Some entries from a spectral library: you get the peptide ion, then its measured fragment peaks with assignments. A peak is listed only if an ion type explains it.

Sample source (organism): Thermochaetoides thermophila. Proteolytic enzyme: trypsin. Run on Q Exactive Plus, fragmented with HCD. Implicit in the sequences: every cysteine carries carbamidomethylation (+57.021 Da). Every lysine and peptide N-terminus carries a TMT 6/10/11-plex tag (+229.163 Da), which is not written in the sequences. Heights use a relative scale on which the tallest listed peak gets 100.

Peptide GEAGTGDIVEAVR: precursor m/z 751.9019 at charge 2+
peak 175.118 / 44 "y1"
peak 230.169 / 31 "tag ion"
peak 257.160 / 8 "y2-17"
peak 287.191 / 9 "b1"
peak 345.223 / 27 "y3"
peak 388.239 / 9 "a2"
peak 416.233 / 24 "b2"
peak 487.270 / 13 "b3"
peak 544.293 / 8 "b4"
peak 645.340 / 7 "b5"
peak 686.418 / 65 "y6"
peak 742.898 / 24 "precursor-18^2"
peak 817.387 / 100 "b7"
peak 858.467 / 9 "y8"
peak 930.471 / 37 "b8"
peak 959.514 / 6 "y9"
peak 1016.534 / 16 "y10"
peak 1029.540 / 23 "b9"
peak 1087.572 / 29 "y11"
peak 1158.582 / 30 "b10"
peak 1216.615 / 8 "y12"
peak 1229.619 / 22 "b11"
peak 1328.680 / 13 "b12"
Match probability: 99%

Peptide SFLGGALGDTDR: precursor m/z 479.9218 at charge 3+
peak 120.080 / 5 "imm(F)"
peak 158.092 / 3 "y1-17"
peak 175.118 / 21 "y1"
peak 230.170 / 6 "tag ion"
peak 273.119 / 3 "y2-17"
peak 317.201 / 8 "b1"
peak 374.166 / 3 "y3-17"
peak 391.192 / 30 "y3"
peak 436.274 / 6 "a2"
peak 464.269 / 34 "b2"
peak 506.219 / 14 "y4"
peak 546.214 / 4 "y5-17"
peak 549.358 / 4 "a3"
peak 563.240 / 100 "y5"
peak 577.353 / 14 "b3"
peak 634.375 / 17 "b4"
peak 663.401 / 7 "a5"
peak 676.324 / 24 "y6"
peak 691.396 / 80 "b5"
peak 734.439 / 25 "a6"
peak 747.362 / 3 "y7"
peak 762.433 / 62 "b6"
peak 804.381 / 3 "y8"
peak 861.404 / 7 "y9"
Match probability: 99%

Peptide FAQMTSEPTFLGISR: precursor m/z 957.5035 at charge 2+
peak 120.080 / 31 "imm(F)"
peak 175.118 / 21 "y1"
peak 230.170 / 100 "tag ion"
peak 377.238 / 35 "b1"
peak 448.275 / 29 "b2"
peak 576.332 / 39 "b3"
peak 707.374 / 23 "b4"
peak 808.422 / 27 "b5"
peak 890.509 / 72 "y8"
peak 895.454 / 19 "b6"
peak 948.497 / 30 "precursor-18^2"
peak 1024.492 / 61 "b7"
peak 1106.586 / 25 "y10"
peak 1207.630 / 36 "y11"
peak 1338.672 / 29 "y12"
peak 1466.728 / 21 "y13"
peak 1537.757 / 24 "y14"
Match probability: 99%